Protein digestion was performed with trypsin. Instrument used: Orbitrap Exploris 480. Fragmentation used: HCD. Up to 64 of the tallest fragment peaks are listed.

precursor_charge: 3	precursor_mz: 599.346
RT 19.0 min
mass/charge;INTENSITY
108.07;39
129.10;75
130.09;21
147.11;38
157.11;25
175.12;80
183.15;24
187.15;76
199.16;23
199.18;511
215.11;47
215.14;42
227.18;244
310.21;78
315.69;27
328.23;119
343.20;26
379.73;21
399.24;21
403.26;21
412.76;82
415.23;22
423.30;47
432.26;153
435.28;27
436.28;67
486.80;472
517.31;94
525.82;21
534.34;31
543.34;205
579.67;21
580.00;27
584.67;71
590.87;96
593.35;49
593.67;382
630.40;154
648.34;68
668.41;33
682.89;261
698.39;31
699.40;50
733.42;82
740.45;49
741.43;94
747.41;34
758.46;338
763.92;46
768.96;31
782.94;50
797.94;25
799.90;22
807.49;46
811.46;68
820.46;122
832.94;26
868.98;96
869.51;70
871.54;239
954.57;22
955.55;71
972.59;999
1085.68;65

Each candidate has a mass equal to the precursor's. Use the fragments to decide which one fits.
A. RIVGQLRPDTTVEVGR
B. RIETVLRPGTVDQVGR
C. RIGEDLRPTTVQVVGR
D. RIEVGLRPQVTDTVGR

Chosen: D (RIEVGLRPQVTDTVGR).

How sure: 99%
Peak identities:
ion	m/z
y(1) +R	175.12
y(4) +TVG	432.26
y(6) +TD	648.34
y(7) +V	747.41
y(13)++	699.40
y(14)++ +E	763.92
y(15)++ +I	820.46
b(3) +RIE	399.24
b(6) +VGL	668.41
b(7)++ +R	412.76
b(12)++	682.89
b(13)++ +T	733.42
b(14)++ +V	782.94
b(15)++ +G	811.46
y(1)-H2O	157.11
y(2)-NH3	215.11
y(4)-NH3	415.23
b(7)-NH3	807.49
precursor-H2O+++	593.35
precursor-NH3+++	593.67
Probably mixed in: IITIQLNQKK, charge 2, m/z 599.88; its peaks: y(1) 147.11, b(2) 227.18, b(3) 328.23, y(4) 517.31, y(5) 630.40, y(6) 758.46, y(7) 871.54, y(8) 972.59